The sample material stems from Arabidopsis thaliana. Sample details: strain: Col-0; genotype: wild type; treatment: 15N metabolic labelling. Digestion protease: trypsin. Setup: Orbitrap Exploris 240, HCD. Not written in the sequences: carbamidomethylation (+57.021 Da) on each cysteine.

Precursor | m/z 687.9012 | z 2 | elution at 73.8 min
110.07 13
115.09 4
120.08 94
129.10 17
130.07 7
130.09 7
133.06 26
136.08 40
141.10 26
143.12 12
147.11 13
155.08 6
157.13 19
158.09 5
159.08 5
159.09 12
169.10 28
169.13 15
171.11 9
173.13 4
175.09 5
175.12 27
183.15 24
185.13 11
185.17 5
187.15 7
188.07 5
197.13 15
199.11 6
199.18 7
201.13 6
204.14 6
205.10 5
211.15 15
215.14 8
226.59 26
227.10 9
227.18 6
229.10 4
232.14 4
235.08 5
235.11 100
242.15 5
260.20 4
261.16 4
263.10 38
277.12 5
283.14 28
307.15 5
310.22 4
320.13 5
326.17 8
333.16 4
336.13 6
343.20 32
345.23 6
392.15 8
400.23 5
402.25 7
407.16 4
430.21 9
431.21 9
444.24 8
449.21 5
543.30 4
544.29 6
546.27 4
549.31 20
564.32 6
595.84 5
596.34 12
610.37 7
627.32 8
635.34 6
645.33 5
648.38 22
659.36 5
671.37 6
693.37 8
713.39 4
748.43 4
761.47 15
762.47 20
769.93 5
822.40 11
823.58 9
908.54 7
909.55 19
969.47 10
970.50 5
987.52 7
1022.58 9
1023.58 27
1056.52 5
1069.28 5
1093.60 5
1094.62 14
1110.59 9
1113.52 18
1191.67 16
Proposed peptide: LAPANFLVFGLGR
Posterior probability: 99%
Formula: C66H103N17O15
Theoretical neutral mass: 1373.7820 Da
Precursor error: +4.3 ppm
Explained intensity: 23%
Bonds covered: 9 of 12
Observed mass: 1373.788 Da
Residues whose order the peaks leave open: L1-A2, P3-A4, F9-G10
Fragment annotation:
| m/z | ion |
|---|---|
| 175.12 | y_1 |
| 232.14 | y_2 |
| 345.23 | y_3 |
| 549.31 | y_5 |
| 648.38 | y_6 |
| 761.47 | y_7 |
| 908.54 | y_8 |
| 1022.58 | y_9 |
| 595.84 | y_11(2+) |
| 185.13 | b_2 |
| 158.09 | y_1-17 |
| 157.13 | a_2 |
| 283.14 | PAN internal |
| 333.16 | ANF internal |
| 430.21 | PANF internal |
| 120.08 | immonium F |
Likely interfering peptide: DFGSFEEFLER (2+, m/z 688.32): b_2 263.10, b_3 320.13, y_4 564.32, y_6 822.40, y_7 969.47, y_9 1113.52